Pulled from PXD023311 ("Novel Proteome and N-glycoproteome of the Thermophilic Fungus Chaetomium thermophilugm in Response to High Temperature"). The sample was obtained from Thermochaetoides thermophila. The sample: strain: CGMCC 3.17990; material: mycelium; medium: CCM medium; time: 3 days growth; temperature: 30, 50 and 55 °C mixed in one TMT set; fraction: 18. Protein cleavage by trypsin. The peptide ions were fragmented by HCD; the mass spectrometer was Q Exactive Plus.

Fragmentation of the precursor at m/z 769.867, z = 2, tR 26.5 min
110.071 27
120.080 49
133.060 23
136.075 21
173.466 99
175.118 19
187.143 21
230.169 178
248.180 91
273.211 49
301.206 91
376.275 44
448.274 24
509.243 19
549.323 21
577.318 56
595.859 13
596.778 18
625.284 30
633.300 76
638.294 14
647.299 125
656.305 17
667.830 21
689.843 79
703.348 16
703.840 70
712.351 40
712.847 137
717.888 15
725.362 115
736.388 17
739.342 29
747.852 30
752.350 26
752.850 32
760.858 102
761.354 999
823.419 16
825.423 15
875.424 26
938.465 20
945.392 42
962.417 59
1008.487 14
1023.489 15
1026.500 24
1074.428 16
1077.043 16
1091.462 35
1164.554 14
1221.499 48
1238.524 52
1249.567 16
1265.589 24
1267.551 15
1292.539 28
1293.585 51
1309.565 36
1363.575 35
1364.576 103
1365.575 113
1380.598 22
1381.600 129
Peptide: no confident match